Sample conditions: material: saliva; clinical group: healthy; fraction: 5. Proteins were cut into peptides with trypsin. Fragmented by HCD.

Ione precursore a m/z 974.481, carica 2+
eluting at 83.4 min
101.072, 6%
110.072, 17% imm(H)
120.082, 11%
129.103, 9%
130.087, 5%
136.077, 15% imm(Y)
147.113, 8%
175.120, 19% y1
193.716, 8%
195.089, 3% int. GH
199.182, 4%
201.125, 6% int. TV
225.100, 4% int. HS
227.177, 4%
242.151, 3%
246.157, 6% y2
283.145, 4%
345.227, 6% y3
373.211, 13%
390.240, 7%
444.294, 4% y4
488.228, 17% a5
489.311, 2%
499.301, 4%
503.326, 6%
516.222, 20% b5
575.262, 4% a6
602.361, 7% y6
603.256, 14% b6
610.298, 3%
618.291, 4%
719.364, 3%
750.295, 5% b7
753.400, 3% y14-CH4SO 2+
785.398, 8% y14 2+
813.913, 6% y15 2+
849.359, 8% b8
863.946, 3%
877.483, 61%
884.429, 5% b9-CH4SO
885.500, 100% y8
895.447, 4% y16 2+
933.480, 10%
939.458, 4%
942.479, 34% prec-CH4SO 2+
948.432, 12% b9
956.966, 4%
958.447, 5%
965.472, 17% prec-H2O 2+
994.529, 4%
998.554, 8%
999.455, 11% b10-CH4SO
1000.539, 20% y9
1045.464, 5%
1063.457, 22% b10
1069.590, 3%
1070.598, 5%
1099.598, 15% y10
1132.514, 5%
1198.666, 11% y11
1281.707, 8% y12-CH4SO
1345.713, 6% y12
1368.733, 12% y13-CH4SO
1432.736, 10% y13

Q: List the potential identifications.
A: ASYGHSM[+15.9949]VVDPWGTVVAR
How sure: 99%

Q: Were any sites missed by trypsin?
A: Missed cleavages: none.

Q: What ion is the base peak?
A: Assignment for m/z 885.500: y8, i.e. the last 8 residues (PWGTVVAR), charge 1+.

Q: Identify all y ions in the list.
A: y1, y2, y3, y4, y6, y8, y9, y10, y11, y12, y13, y14, y15 and y16.

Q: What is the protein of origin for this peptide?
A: Deaminated glutathione amidase (NIT1, Q86X76), residues 267 to 284.